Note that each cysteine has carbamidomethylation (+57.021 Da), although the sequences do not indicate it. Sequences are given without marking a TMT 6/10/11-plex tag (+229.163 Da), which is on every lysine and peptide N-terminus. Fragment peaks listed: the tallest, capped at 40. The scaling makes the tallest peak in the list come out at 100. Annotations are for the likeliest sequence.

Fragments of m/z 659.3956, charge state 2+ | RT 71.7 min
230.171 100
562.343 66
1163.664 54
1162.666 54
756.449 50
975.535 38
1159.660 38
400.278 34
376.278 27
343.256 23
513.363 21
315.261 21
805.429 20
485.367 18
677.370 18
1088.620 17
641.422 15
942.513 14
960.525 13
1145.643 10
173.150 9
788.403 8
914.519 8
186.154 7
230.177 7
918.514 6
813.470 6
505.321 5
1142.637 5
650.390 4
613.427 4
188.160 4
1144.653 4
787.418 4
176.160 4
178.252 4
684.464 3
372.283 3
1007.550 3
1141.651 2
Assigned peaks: 230.17 intact tag; 562.34 y3; 756.45 b5; 975.54 y7; 400.28 b2; 376.28 y1; 343.26 b1; 513.36 b3; 315.26 a1; 805.43 y5; 485.37 a3; 677.37 y4; 641.42 b4; 942.51 b7; 788.40 y5-NH3; 914.52 a7; 918.51 y6; 813.47 b6; 505.32 y2; 650.39 parent-H2O^2+; 613.43 a4; 787.42 y5-H2O; 372.28 a2
Rank 1: LGIQDGEK (0.99)
Modified residues: only the fixed ones
Chemical formula: C52[13C]8H102N12[15N]2O18
Monoisotopic mass: 1316.7706 Da
Explained intensity: 69%
Protein: Formate dehydrogenase, alpha subunit (Dhaf_1398, B8FNS9)
Residues: 822-829
Protein's organism: Desulfitobacterium hafniense
Precursor neutral mass: 1316.777 Da

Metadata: The origin of the sample is Desulfitobacterium hafniense DCB-2. Digestion: trypsin. Spectra from Orbitrap Fusion Lumos, fragmentation method HCD.